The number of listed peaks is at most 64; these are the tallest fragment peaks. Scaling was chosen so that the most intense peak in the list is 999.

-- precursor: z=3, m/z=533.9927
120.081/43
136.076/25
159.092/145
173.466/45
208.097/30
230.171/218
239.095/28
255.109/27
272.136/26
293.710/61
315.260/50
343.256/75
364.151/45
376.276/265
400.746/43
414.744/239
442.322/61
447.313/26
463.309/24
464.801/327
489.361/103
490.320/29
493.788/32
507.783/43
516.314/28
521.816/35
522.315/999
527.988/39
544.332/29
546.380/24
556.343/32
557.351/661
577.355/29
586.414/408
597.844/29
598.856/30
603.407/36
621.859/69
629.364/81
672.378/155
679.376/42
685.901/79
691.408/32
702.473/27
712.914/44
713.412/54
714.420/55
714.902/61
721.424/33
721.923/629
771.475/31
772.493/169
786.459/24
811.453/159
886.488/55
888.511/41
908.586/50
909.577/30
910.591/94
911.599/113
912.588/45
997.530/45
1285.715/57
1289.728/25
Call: (tmt)-IVDDRWPIK(tmt) (99%)
Elemental formula: C69[13C]8H124N16[15N]2O18
Error: +0.8 ppm
Matched intensity: 65%
Cleavages seen: 8 of 8
From protein: cGMP-dependent protein kinase (CHLRE_12g493250v5, A8JDQ7)
Position in protein: 611-619
Protein's organism: Chlamydomonas reinhardtii
Observed mass: 1598.956 Da
Residues the ladder does not order: none
Peak assignments: y1 at 376.276 | y2 at 489.361 | y3 at 586.414 | y3^2 at 293.710 | y4 at 772.493 | y5^2 at 464.801 | y6^2 at 522.315 | y8^2 at 629.364 | b1 at 343.256 | b2 at 442.322 | b3 at 557.351 | b4 at 672.378 | b5^2 at 414.744 | b6^2 at 507.783 | b5-NH3 at 811.453 | b6-NH3 at 997.530 | a1 at 315.260 | p-H2O^3 at 527.988 | internal DR at 272.136 | immonium W at 159.092 | cleaved tag at 230.171

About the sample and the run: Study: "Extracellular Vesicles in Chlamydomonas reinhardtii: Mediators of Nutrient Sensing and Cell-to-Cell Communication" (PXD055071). Material from Chlamydomonas reinhardtii was analysed. Experimental condition: material: extracellular vesicles from culture medium. Cleavage enzyme: trypsin. The spectra come from Orbitrap Fusion, and fragmentation was by HCD.